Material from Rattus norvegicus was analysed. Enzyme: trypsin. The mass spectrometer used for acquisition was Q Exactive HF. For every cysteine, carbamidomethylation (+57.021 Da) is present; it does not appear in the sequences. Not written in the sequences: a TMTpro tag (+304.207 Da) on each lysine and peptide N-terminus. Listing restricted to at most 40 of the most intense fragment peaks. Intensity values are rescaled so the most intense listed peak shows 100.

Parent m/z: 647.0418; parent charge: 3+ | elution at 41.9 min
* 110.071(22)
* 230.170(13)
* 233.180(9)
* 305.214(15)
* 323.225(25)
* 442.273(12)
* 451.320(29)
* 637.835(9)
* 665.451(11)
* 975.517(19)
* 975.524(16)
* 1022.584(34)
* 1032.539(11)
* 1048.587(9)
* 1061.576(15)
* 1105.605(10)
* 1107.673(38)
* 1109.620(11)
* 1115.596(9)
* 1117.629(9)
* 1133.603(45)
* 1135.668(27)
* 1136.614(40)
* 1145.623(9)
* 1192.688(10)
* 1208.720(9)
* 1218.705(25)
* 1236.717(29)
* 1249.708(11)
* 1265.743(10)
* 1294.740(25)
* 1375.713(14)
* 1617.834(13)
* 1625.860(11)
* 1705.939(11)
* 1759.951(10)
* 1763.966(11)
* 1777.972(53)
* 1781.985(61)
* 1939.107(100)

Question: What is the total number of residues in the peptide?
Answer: Number of residues: 12.

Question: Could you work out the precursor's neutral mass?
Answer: 1938.104 Da, which is the difference m/z − 1.00728 multiplied by 3.

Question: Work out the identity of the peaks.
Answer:
1939.107: precursor
451.320: y1
975.517: b6
305.214: intact tag
1375.713: b10
1032.539: b7
665.451: y3
637.835: b9++
1145.623: b8
1117.629: a8

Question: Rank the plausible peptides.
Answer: RPSSQDGLETLK (very high, 99%)